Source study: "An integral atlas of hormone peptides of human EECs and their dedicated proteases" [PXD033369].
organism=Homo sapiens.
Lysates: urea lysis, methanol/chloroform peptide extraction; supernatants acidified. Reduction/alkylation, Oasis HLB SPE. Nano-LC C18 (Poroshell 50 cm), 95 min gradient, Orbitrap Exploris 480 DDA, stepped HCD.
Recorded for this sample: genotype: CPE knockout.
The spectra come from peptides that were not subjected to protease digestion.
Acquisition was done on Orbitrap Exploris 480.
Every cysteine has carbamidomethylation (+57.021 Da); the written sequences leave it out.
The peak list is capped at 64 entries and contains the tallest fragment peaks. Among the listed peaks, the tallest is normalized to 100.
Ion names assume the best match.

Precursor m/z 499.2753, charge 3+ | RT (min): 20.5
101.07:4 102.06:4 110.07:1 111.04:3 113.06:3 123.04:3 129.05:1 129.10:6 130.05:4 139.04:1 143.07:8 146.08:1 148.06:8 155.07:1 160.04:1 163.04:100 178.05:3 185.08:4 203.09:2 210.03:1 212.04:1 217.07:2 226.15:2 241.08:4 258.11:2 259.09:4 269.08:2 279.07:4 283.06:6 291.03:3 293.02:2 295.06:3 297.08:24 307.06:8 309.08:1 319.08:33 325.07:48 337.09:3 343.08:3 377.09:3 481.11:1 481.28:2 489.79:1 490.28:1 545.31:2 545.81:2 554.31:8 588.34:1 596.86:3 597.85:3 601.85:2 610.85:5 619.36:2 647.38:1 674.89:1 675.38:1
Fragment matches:
  148.06 y1
  226.15 b2
  489.79 b9^2
  554.31 b10^2
  610.85 b11^2
  674.89 b12^2
  130.05 y1-H2O
  258.11 y2-H2O
  259.09 y2-NH3
  481.28 b9-NH3^2
  545.31 b10-H2O^2
  545.81 b10-NH3^2
  601.85 b11-H2O^2
  101.07 imm. Q
  102.06 imm. E
Top candidate: KPPAQKSIQEIQE
Match probability: 90%
Mods: none
Calculated mass: 1494.8042 Da
Matched intensity: 14%
Backbone bonds with an ion: 5 of 12
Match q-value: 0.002
Protein: Rho GDP-dissociation inhibitor 1 (ARHGDIA, P52565)
Residues: 28-40
Taxon: Homo sapiens
Order not fixed by the main ion series: K1-P2, P3-Q9